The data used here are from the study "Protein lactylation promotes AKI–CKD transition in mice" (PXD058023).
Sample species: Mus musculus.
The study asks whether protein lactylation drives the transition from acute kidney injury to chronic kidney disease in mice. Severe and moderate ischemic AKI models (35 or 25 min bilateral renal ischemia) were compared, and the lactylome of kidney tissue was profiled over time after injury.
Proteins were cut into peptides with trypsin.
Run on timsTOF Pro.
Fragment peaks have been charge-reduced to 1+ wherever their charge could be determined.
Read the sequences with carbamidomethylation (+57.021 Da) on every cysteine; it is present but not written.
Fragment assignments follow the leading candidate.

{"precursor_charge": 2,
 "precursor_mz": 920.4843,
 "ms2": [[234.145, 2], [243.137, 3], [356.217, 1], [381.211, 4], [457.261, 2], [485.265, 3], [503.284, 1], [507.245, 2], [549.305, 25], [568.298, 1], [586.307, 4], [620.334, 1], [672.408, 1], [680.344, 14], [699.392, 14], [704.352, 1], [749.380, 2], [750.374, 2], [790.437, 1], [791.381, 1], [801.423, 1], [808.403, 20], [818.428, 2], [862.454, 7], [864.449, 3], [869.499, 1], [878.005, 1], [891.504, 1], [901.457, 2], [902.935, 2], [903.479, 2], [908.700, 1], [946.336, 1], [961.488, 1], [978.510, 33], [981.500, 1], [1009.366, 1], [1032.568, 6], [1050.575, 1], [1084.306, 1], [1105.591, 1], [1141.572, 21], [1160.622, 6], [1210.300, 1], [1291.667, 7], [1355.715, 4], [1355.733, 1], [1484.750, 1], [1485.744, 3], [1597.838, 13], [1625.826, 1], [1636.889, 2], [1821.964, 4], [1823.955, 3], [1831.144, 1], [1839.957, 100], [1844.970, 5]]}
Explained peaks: 1839.957 p; 978.510 y9; 549.305 y5; 1141.572 y10; 808.403 y7; 699.392 b5; 680.344 y6; 1597.838 y13; 862.454 b6; 1291.667 b10; 1160.622 b9; 1032.568 b8; 1355.715 y11; 586.307 int ELEK[hydroxyisobutyryl]; 381.211 y3; 243.137 b2; 485.265 b4; 901.457 b7-H2O; 234.145 y2; 507.245 int EK[hydroxyisobutyryl]Y; 903.479 y8-H2O; 961.488 y9-NH3; 791.381 y7-NH3; 356.217 b3; 1484.750 y12; 620.334 int LEK[hydroxyisobutyryl]Y
Likeliest peptide: IELEK[hydroxyisobutyryl]YGIQMPAFSK (0.90)
PTMs: hydroxyisobutyrylation on K5; Precursor error: +2.8 ppm; Cleavages seen: 10 of 14; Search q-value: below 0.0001; Observed mass: 1838.954 Da